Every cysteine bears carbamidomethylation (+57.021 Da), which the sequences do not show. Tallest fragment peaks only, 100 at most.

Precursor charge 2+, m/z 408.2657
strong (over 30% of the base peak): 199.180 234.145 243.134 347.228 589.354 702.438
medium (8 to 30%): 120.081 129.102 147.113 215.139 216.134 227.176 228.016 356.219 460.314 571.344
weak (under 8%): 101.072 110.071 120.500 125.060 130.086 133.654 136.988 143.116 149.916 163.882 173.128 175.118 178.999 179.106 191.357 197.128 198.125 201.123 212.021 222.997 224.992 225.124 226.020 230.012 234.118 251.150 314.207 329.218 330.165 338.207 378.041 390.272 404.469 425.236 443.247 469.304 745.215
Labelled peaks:
- 129.102: y1-18
- 130.086: y1-17
- 147.113: y1
- 173.128: LS-28 internal
- 199.180: a2
- 201.123: LS internal
- 215.139: LE-28 internal
- 216.134: y2-18
- 225.124: LE-18 internal
- 227.176: b2
- 234.145: y2
- 243.134: LE internal
- 314.207: ILS internal
- 329.218: y3-18
- 338.207: b3-18
- 347.228: y3
- 356.219: b3
- 443.247: EILS internal
- 460.314: y4
- 469.304: b4
- 571.344: y5-18
- 589.354: y5
- 702.438: y6
Sequences that fit: {"LLEILSK": "90%"}
Molecular formula: C38H70N8O11; Matched intensity: 83%; Cleavages seen: 6 of 6; Measured neutral mass: 814.517 Da; Stretches of unproven order: none

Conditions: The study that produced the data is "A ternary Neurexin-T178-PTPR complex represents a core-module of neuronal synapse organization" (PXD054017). The study covers Mus musculus and Rattus norvegicus. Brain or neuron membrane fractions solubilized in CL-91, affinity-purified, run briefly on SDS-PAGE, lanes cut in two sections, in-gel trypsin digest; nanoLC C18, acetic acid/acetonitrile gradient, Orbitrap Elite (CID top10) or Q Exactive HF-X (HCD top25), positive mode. The digest was prepared with trypsin.